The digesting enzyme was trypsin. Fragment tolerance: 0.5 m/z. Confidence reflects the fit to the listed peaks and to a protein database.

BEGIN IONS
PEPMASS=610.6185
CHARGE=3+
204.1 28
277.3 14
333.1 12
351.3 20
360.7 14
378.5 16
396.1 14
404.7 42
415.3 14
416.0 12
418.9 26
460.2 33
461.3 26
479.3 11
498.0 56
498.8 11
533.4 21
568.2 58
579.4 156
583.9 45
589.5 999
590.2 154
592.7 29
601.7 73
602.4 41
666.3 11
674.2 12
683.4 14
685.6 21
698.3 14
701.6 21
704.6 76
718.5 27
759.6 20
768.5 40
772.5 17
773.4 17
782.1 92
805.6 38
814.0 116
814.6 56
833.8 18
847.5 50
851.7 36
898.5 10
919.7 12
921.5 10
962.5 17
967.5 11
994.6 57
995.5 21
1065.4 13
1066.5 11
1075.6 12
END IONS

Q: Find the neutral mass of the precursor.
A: Neutral mass: 1828.834 Da; formula: (m/z − 1.00728) × 3.

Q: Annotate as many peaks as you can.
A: 204.1: y2 +GK, 590.2: y5 +EKE, 718.5: y6 +Q, 847.5: y7 +E, 994.6: y8 +F, 498.0: y8(2+), 533.4: y9(2+) +A, 704.6: y12(2+) +ENV, 768.5: y13(2+) +K, 418.9: b7(2+), 685.6: b11(2+), 814.0: b13(2+) +KE, 995.5: y8 M+1

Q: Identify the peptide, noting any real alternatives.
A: M(+15.99)M(+15.99)KENVAFEQEKEGK (confidence 0.99)

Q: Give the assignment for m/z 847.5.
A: The signal at m/z 847.5 corresponds to y7, namely the last 7 residues (EQEKEGK), charge 1+.

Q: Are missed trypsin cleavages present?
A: No cut occurred after K3 and K12, so the count is 2.

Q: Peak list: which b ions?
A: b7, b11 and b13.